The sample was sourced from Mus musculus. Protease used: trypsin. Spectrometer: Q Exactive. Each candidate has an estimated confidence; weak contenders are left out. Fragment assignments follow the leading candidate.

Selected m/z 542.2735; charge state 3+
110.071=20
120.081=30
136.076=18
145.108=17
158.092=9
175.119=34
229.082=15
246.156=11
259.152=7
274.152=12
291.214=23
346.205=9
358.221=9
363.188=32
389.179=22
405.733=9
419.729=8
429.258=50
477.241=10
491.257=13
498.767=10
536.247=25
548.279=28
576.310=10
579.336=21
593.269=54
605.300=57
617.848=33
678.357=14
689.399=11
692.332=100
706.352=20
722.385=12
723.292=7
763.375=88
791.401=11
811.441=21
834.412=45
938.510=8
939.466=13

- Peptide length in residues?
  16 residues in total.

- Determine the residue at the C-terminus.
  Arginine, symbol R.

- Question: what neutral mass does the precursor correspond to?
  The expression (m/z − 1.00728) × 3 evaluates to 1623.799 Da.

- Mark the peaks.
  y1: 175.119
y5: 491.257
y6: 548.279
y7: 605.300
y8: 692.332
y9: 791.401
b1: 274.152
b3: 536.247
b4: 593.269
b5: 706.352
b6: 763.375
b7: 834.412
y1-NH3: 158.092
a1: 246.156
a5: 678.357
immonium F: 120.081
cleaved tag: 145.108

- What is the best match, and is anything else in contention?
  [+144.1021]-EFDGIGAVSGGGATSR, probability 98%

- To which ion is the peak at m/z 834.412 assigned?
  m/z 834.412 is due to b7, that is, the first 7 residues (EFDGIGA), charge 1+.